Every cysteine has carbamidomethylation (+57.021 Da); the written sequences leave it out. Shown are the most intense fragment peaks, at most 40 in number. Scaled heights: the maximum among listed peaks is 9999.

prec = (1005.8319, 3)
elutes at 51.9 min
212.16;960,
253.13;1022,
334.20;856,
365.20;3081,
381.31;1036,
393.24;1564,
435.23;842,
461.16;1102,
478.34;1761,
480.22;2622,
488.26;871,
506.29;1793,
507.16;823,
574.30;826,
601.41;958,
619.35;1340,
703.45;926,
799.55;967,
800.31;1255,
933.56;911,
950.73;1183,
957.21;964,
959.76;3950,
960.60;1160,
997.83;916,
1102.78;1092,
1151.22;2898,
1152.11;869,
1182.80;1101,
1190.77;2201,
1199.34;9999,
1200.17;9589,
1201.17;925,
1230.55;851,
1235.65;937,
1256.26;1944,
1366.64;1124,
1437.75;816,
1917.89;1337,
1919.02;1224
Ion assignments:
1199.34: y21++
959.76: y16++
365.20: a4
506.29: b5
478.34: a5
393.24: b4
619.35: b6
1917.89: y16
1919.02: y16 isotope
1366.64: y11
957.21: b26+++
212.16: b3-H2O
601.41: b6-H2O
703.45: y6
488.26: b5-H2O
507.16: b5 isotope
1437.75: y12
Possible identities:
#1 ATGYILPPDAVPFVHAHHCNDVQSELK 90%
Formula: C135H203N37O40S; Explained intensity: 47%; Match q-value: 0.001; Measured neutral mass: 3014.474 Da; Residues the ladder does not order: A1-Y4, P7-V11, P12-H15, H17-D21, V22-L26

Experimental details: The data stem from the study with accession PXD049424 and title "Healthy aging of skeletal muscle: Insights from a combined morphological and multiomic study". The sample was obtained from Homo sapiens. Conditions of this sample: material: skeletal muscle biopsy; clinical group: healthy (no neuromuscular disorder); extract: whole tissue protein lysate, tryptic digest. Proteolysis: trypsin. How were the spectra acquired? On Orbitrap Fusion Lumos, using HCD. The fragment scans are low resolution (about ±0.5 m/z).